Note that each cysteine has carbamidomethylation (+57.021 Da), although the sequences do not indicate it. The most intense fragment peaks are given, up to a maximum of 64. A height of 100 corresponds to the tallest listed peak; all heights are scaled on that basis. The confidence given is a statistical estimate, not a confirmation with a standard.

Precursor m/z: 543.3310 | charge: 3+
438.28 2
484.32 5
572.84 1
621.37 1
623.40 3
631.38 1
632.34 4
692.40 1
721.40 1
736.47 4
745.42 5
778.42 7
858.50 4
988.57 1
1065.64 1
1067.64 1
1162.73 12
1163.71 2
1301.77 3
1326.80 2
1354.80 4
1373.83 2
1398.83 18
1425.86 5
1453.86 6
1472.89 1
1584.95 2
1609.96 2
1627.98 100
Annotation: 484.32 [y4] | 572.84 [b11++] | 623.40 [y5-NH3] | 721.40 [b7] | 778.42 [b8] | 988.57 [b10] | 1065.64 [y10] | 1162.73 [y11] | 1301.77 [y12-NH3] | 1326.80 [a13] | 1354.80 [b13] | 1398.83 [y13-NH3] | 1453.86 [b14] | 1627.98 [precursor]
Peptide candidates:
1. [Formyl]-IAPRPASGPIRPIVR [75%]

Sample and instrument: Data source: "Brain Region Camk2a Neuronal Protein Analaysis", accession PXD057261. organism=Mus musculus. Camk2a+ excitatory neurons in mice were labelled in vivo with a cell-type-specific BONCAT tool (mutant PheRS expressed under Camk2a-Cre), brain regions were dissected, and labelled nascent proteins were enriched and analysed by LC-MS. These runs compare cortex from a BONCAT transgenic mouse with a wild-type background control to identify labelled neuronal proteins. Sample details: extract: BONCAT-labelled protein enrichment (DBCO beads). For digestion, trypsin was used. These spectra were measured on timsTOF Pro.